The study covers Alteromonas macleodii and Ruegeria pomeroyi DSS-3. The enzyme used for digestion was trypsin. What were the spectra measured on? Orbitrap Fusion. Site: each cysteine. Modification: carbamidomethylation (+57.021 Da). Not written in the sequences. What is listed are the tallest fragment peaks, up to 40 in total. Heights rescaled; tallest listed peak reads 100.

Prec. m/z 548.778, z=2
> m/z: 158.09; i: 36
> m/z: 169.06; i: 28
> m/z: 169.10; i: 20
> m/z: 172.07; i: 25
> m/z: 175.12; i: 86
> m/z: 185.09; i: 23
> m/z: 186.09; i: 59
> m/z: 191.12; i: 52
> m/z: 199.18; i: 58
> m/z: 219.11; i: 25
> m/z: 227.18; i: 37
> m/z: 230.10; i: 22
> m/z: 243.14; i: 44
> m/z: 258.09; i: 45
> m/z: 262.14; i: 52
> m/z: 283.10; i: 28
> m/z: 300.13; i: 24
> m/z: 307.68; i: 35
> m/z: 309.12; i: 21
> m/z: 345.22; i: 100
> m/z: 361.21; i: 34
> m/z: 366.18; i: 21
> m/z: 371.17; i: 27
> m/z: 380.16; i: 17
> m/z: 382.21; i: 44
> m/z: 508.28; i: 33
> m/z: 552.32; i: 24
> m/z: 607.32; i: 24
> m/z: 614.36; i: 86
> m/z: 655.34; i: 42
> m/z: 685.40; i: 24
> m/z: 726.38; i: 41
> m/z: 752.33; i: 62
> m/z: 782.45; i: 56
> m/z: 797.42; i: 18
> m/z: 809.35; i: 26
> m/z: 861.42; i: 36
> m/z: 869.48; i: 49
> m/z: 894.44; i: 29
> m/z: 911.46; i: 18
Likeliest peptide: AFDRFDGLR
How sure: fairly confident, 95%
Mods: none
Formula: C49H73N15O14
Monoisotopic mass: 1095.5461 Da
Cleavages seen: 6 of 8
Fragment assignments:
> m/z: 158.09; i: 36; label: y1-NH3
> m/z: 169.06; i: 28; label: n/a
> m/z: 169.10; i: 20; label: n/a
> m/z: 172.07; i: 25; label: n/a
> m/z: 175.12; i: 86; label: y1
> m/z: 185.09; i: 23; label: n/a
> m/z: 186.09; i: 59; label: n/a
> m/z: 191.12; i: 52; label: a2
> m/z: 199.18; i: 58; label: n/a
> m/z: 219.11; i: 25; label: b2
> m/z: 227.18; i: 37; label: n/a
> m/z: 230.10; i: 22; label: n/a
> m/z: 243.14; i: 44; label: n/a
> m/z: 258.09; i: 45; label: n/a
> m/z: 262.14; i: 52; label: n/a
> m/z: 283.10; i: 28; label: n/a
> m/z: 300.13; i: 24; label: n/a
> m/z: 307.68; i: 35; label: n/a
> m/z: 309.12; i: 21; label: n/a
> m/z: 345.22; i: 100; label: y3
> m/z: 361.21; i: 34; label: n/a
> m/z: 366.18; i: 21; label: n/a
> m/z: 371.17; i: 27; label: n/a
> m/z: 380.16; i: 17; label: n/a
> m/z: 382.21; i: 44; label: y6^2
> m/z: 508.28; i: 33; label: n/a
> m/z: 552.32; i: 24; label: n/a
> m/z: 607.32; i: 24; label: y5
> m/z: 614.36; i: 86; label: n/a
> m/z: 655.34; i: 42; label: n/a
> m/z: 685.40; i: 24; label: n/a
> m/z: 726.38; i: 41; label: n/a
> m/z: 752.33; i: 62; label: b6
> m/z: 782.45; i: 56; label: n/a
> m/z: 797.42; i: 18; label: n/a
> m/z: 809.35; i: 26; label: b7
> m/z: 861.42; i: 36; label: y7-NH3
> m/z: 869.48; i: 49; label: n/a
> m/z: 894.44; i: 29; label: n/a
> m/z: 911.46; i: 18; label: n/a
Likely interfering peptide: ANNAAFFVDK/2 at m/z 548.77, with b2 186.09, y2 262.14, b3 300.13, y3 361.21, y4 508.28, y5 655.34, y6 726.38, y7 797.42, y8 911.46